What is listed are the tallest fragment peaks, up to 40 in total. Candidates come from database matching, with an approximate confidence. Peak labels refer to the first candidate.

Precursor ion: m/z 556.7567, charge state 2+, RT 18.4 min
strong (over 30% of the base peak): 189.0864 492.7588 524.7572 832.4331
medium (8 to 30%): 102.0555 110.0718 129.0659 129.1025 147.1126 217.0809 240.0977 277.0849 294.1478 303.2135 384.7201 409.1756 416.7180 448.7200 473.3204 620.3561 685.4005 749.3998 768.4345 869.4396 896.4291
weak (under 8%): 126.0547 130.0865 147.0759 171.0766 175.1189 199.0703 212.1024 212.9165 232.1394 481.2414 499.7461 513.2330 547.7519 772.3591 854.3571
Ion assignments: 147.1126 y1 | 303.2135 y2 | 473.3204 y4 | 620.3561 y5 | 749.3998 y6 | 896.4291 y7 | 448.7200 y7(2+) | 513.2330 y8(2+) | 217.0809 b2 | 129.1025 y1-18 | 130.0865 y1-17 | 685.4005 y6-64 | 832.4331 y7-64 | 416.7180 y7-64(2+) | 481.2414 y8-64(2+) | 199.0703 b2-18 | 189.0864 a2 | 524.7572 prec-64(2+) | 547.7519 prec-18(2+) | 102.0555 immonium E
Best hit: SEM[+15.9949]EM[+15.9949]GLRK (99%)
Elemental formula: C43H77N13O17S2
Calculated monoisotopic mass: 1111.5002 Da
Backbone bonds with an ion: 7 of 8
Protein match: Hexokinase-1 (Hk1, P17710)
Observed mass: 1111.499 Da

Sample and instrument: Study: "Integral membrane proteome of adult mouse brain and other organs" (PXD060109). Derived from Mus musculus. Sample details: genotype: wild type; material: forebrain; extract: integral membrane fraction (carbonate-extracted); time: adult. The enzyme used for digestion was trypsin.